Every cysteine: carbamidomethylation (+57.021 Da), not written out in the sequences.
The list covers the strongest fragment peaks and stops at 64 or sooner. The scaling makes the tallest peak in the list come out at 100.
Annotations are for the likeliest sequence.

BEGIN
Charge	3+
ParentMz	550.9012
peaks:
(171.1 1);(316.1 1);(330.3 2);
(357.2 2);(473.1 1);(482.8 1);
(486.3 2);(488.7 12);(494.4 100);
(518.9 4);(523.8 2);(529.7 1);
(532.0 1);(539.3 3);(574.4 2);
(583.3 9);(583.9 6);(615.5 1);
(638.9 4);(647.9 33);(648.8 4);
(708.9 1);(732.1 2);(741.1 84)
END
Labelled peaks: 357.2 [b(3)]; 486.3 [b(4)]; 494.4 [y(11)(3+)]; 518.9 [y(8)(2+)]; 574.4 [y(9)-H2O(2+)]; 583.3 [y(9)(2+)]; 638.9 [y(10)-H2O(2+)]; 647.9 [y(10)(2+)]; 741.1 [y(11)(2+)]
Peptide call: GLWEEM(+15.99)DDTHM(+15.99)VR - strong
Molecular formula: C68H103N19O25S2
Calculated mass: 1649.6814 Da
Bonds covered: 4 of 12
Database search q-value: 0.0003
Measured neutral mass: 1649.682 Da

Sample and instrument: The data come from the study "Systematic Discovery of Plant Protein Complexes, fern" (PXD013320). This one is from Ceratopteris richardii. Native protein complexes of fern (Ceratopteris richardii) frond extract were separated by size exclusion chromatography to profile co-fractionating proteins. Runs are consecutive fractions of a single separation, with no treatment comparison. Conditions of this sample: run type: fraction series; material: frond extract; extract: native extract, size exclusion chromatography. The enzyme used for digestion was trypsin. Which instrument? Orbitrap Fusion. Fragment tolerance: 0.5 m/z.